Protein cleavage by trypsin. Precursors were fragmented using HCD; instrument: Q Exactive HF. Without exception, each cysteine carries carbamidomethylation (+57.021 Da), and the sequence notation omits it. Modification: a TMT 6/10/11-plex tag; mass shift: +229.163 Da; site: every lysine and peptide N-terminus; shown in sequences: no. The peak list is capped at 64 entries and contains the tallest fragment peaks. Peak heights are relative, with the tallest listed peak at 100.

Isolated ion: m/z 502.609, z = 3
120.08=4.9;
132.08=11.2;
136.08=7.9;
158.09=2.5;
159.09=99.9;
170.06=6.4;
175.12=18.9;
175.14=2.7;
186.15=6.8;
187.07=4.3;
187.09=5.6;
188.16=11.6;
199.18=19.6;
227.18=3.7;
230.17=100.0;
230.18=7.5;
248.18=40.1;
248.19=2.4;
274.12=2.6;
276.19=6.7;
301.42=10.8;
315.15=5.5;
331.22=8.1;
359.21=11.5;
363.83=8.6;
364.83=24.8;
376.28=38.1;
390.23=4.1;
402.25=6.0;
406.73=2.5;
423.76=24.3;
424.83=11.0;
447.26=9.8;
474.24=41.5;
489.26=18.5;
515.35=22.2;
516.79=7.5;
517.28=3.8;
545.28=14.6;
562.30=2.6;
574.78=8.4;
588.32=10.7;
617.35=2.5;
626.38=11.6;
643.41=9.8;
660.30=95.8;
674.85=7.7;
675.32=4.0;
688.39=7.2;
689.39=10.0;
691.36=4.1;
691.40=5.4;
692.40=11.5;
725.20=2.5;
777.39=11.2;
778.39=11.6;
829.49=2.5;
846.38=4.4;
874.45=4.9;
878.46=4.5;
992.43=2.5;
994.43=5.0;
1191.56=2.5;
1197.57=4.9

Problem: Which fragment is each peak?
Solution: 376.28 -> y(1), 423.76 -> y(4) 2+, 516.79 -> y(6) 2+, 359.21 -> b(1), 474.24 -> b(2), 545.28 -> b(3), 660.30 -> b(4), 846.38 -> b(5), 515.35 -> y(2)-NH3, 643.41 -> y(3)-NH3, 829.49 -> y(4)-NH3, 331.22 -> a(1), 517.28 -> a(3), 187.07 -> DA internal, 315.15 -> WQ internal, 159.09 -> immonium W, 230.17 -> intact tag

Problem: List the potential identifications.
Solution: EDADWQRK
Est. probability: 98%

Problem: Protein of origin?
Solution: Junction-mediating and -regulatory protein (Jmy, Q9QXM1), residues 412 to 419.

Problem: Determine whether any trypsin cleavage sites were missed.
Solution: 1, namely after R7.

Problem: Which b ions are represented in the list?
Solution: b1, b2, b3, b4 and b5.